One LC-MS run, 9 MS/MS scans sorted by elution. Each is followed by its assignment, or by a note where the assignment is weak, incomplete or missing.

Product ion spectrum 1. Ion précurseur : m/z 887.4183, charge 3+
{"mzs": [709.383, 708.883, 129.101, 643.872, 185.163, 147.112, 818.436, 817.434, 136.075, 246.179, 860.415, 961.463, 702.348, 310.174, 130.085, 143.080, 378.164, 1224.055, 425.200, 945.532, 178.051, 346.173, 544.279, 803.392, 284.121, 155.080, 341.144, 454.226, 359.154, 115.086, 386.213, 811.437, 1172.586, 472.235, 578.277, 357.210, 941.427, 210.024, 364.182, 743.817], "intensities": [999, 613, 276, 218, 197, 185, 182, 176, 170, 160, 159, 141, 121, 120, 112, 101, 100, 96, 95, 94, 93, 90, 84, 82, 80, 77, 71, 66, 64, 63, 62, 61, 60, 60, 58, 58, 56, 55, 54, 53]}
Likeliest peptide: VIPGETVGREDTGTGNDTGTGTGTGPRG selected as M+1, probability 90%
Formula: C106H175N35O45
Calculated mass: 2658.2481 Da
Cleavages seen: 7 of 27
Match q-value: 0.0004
Interpreted peaks: 185.163 [a2], 386.213 [y4], 544.279 [y6], 702.348 [y8], 803.392 [y9], 860.415 [y10], 961.463 [y11], 1224.055 [y26^2]

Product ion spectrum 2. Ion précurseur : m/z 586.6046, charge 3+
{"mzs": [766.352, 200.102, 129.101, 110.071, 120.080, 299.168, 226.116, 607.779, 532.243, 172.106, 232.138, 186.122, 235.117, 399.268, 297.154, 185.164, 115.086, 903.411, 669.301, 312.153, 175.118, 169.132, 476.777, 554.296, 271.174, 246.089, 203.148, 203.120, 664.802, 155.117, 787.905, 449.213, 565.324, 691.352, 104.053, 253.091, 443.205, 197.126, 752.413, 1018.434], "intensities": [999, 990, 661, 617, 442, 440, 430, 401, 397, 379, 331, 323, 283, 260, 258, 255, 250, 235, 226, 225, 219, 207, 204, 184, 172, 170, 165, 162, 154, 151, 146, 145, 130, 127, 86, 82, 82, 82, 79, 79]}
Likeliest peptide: [+43.0058]-GVVMNPVDHPHGGGEGR, probability 85%
Formula: C72H112N26O24S
Calculated mass: 1756.8063 Da
Mass error: -8.2 ppm
Cleavages seen: 11 of 16
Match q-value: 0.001
Interpreted peaks: 104.053 [imm M], 110.071 [imm H], 169.132 [internal PV-CO], 172.106 [a2], 175.118 [y1], 197.126 [internal PV], 200.102 [b2], 232.138 [y2], 235.117 [internal HP], 246.089 [internal MN], 253.091 [internal DH], 271.174 [a3], 299.168 [b3], 312.153 [internal PVD], 443.205 [y9-H2O^2], 449.213 [internal PVDH], 532.243 [y6], 607.779 [y12^2], 664.802 [y13^2], 669.301 [y7], 766.352 [y8], 903.411 [y9], 1018.434 [y10]

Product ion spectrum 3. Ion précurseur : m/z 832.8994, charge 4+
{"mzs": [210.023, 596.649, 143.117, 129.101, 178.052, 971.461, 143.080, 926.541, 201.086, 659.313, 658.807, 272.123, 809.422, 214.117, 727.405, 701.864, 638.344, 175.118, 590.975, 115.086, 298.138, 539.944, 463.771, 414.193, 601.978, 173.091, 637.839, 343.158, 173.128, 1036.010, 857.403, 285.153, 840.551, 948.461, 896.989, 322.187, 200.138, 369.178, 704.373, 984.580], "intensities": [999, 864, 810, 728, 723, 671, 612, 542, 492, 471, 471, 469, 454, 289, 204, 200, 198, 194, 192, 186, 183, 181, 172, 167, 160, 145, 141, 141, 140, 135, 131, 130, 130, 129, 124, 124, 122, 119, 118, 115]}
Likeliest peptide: AAAEAAAEAAGAETAKPAEESVGAAPEEQSAASRR selected as M+3, probability 60%
Interpreted peaks: 115.086 [a2], 143.080 [b2], 175.118 [y1], 214.117 [b3], 343.158 [b4], 414.193 [b5], 971.461 [y19^2]

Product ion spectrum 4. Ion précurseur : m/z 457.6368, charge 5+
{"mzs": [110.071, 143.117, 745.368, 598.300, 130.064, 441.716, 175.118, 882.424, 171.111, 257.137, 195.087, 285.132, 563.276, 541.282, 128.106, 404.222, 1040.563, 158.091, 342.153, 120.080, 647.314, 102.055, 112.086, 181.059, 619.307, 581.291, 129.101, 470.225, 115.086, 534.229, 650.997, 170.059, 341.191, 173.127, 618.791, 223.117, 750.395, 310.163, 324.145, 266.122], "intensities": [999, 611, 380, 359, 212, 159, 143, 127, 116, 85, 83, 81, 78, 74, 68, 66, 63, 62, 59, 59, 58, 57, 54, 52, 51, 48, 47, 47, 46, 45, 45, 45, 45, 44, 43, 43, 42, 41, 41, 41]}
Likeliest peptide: AVVTM[+15.9949]RELLESGVHFGHQTR selected as M+1, probability 90%
Formula: C98H159N31O30S
Calculated mass: 2282.1590 Da
Cleavages seen: 8 of 19
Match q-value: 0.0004
Interpreted peaks: 102.055 [imm E], 110.071 [imm H], 112.086 [imm R-NH3], 120.080 [imm F], 143.117 [a2], 158.091 [y1-NH3], 171.111 [b2], 175.118 [y1], 195.087 [internal GH], 257.137 [internal HF-CO], 266.122 [internal HQ], 285.132 [internal HF], 342.153 [internal HFG], 404.222 [y3], 441.716 [y7^2], 534.229 [internal TM[+15.9949]RE], 541.282 [y4], 563.276 [y10^2], 598.300 [y5], 618.791 [y11-H2O^2], 745.368 [y6], 882.424 [y7]

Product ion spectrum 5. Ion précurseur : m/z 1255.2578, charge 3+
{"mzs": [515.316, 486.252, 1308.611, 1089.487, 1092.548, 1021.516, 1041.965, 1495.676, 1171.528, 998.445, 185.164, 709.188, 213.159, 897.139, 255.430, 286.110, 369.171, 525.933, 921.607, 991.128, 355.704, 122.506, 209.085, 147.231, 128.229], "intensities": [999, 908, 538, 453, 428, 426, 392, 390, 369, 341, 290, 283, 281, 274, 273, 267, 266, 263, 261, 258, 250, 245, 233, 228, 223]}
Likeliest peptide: VLDSAIANAAHNYDHTDADSLFISEAYVDEGPTLK selected as M+1, probability 60%
Interpreted peaks: 185.164 [a2], 213.159 [b2], 486.252 [b5], 515.316 [y5], 1021.516 [y9], 1089.487 [b21-NH3^2], 1092.548 [y10], 1171.528 [b22^2], 1308.611 [y12]

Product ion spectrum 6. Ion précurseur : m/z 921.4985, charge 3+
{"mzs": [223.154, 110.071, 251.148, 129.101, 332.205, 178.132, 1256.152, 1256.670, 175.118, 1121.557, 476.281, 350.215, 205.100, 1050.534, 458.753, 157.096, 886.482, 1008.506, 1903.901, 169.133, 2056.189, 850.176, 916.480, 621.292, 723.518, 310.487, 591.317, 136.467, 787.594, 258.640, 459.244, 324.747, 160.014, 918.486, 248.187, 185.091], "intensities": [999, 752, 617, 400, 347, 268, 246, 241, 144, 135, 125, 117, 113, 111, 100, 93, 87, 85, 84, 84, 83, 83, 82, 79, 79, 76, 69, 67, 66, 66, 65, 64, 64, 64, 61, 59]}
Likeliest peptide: HIVAQVIDDIKGHTLASASTLDTSIR selected as M+1, probability 90%
Formula: C119H201N35O40
Calculated mass: 2760.4770 Da
Cleavages seen: 7 of 25
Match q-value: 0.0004
Interpreted peaks: 110.071 [imm H], 175.118 [y1], 223.154 [a2], 251.148 [b2], 332.205 [b3-H2O], 350.215 [b3], 459.244 [y4-NH3], 476.281 [y4], 591.317 [y5], 1050.534 [y10], 1121.557 [y11], 1256.152 [y24^2]

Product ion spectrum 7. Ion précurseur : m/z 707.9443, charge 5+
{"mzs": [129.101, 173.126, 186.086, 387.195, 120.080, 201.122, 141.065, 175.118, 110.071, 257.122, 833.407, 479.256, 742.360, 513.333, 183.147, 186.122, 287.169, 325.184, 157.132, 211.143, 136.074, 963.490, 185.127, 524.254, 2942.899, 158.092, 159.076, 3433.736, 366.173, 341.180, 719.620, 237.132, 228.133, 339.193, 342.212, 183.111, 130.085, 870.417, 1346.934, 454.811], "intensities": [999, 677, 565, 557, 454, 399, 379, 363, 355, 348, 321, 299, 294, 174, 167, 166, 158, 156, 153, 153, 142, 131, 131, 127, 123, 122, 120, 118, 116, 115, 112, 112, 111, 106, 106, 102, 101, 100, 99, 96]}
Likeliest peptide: GGAALSIASVTGKPIMFASN[+0.9840]GEKLDDFDAFHPDR, probability 60%
Interpreted peaks: 110.071 [imm H], 120.080 [imm F], 158.092 [a3], 175.118 [y1], 186.086 [b3], 257.122 [b4], 287.169 [internal TGK], 387.195 [y3], 524.254 [y4], 742.360 [y6]

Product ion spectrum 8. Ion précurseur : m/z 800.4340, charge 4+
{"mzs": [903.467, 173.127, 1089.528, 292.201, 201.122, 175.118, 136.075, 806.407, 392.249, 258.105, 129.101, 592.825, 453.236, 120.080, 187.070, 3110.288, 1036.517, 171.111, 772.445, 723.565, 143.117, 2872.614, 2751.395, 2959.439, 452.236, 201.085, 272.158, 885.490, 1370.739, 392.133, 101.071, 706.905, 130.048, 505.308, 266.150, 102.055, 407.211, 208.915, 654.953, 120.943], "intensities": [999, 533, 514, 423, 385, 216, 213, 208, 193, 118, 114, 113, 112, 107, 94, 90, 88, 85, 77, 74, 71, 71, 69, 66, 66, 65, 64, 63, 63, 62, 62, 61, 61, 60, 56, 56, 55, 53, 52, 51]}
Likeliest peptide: SLATGKLVDIGEAVGIIAAQSIGEPGTQLTMR selected as M+2, probability 90%
Formula: C138H238N38O46S
Calculated mass: 3195.7173 Da
Cleavages seen: 8 of 31
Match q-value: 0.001
Interpreted peaks: 101.071 [imm Q], 102.055 [imm E], 143.117 [internal IG-CO], 171.111 [internal IG], 173.127 [a2], 175.118 [y1], 187.070 [internal GE], 201.085 [internal EA], 201.122 [b2], 258.105 [internal GEA], 272.158 [b3], 452.236 [y8^2], 592.825 [b12^2], 806.407 [y7], 885.490 [b9], 903.467 [y8], 1089.528 [y10]

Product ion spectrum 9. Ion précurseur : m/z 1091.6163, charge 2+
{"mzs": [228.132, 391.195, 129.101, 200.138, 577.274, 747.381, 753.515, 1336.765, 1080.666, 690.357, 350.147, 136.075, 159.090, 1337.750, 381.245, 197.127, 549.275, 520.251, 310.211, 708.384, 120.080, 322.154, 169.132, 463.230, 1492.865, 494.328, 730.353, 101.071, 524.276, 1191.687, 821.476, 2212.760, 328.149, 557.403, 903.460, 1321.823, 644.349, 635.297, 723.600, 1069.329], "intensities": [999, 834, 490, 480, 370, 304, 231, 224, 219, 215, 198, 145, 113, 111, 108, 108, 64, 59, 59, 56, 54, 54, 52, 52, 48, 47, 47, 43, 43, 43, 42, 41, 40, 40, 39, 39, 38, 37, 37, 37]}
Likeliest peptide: [+57.0215]-VAYWLGVGAQPTEPVLAILK, probability 75%
Interpreted peaks: 101.071 [imm Q], 129.101 [a1], 136.075 [imm Y], 159.090 [imm W], 169.132 [internal PV-CO], 197.127 [internal PV], 200.138 [a2], 228.132 [b2], 310.211 [internal PVL], 322.154 [internal YW-CO], 328.149 [internal PTE], 350.147 [internal YW], 381.245 [internal PVLA], 391.195 [b3], 463.230 [internal YWL], 494.328 [internal PVLAI], 520.251 [internal YWLG], 549.275 [a4], 557.403 [y5], 577.274 [b4], 690.357 [b5], 747.381 [b6], 753.515 [y7], 903.460 [b8], 1080.666 [y10], 1191.687 [y11-NH3], 1336.765 [y13], 1492.865 [y15]

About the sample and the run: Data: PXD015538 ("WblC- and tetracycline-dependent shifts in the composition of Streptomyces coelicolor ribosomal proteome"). Taxonomy: Streptomyces coelicolor A3(2). Conditions of this sample: strain: A3(2); material: 70S ribosome fraction; genotype: wild type; treatment: untreated. The protein sample was treated with trypsin for digestion. Acquired on Q Exactive with HCD.